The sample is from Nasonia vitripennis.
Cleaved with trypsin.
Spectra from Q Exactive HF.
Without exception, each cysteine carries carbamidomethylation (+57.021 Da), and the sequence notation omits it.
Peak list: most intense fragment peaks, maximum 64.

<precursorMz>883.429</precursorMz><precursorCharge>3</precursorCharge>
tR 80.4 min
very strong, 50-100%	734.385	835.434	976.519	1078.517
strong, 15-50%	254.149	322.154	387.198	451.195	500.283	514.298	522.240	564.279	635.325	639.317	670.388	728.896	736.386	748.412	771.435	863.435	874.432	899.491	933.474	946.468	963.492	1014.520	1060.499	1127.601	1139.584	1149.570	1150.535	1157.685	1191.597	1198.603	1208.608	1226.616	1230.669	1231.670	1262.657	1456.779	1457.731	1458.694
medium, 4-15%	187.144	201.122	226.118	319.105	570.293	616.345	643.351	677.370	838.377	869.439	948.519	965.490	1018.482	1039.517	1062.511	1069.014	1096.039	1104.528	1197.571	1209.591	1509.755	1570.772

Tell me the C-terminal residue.
Arginine [R].

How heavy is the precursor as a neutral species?
2647.265 Da = 3 × (m/z − 1.00728).

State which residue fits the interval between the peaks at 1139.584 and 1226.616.
The interval measures 87.032 and matches serine (S), residue mass 87.032.

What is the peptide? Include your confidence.
AAANGHIIDIYSCALDQTGLLEM(+15.99)R
ID confidence: 99%

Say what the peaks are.
internal SCA at 319.105, y2 at 322.154, y3-CH4SO at 387.198, y3 at 451.195, y4-CH4SO at 500.283, b6 at 522.240, y4 at 564.279, b11^2 at 570.293, b7 at 635.325, y6-CH4SO at 670.388, y5 at 677.370, y6 at 734.385, b8 at 748.412, y7-CH4SO at 771.435, y7 at 835.434, b9 at 863.435, y8-CH4SO at 899.491, y8-NH3 at 946.468, a10 at 948.519, y8 at 963.492, b10 at 976.519, y9-CH4SO at 1014.520, y9-H2O at 1060.499, y9 at 1078.517, y10-CH4SO at 1127.601, b11 at 1139.584, y10 at 1191.597, b12-H2O at 1208.608, b12-NH3 at 1209.591, b12 at 1226.616, b15 at 1570.772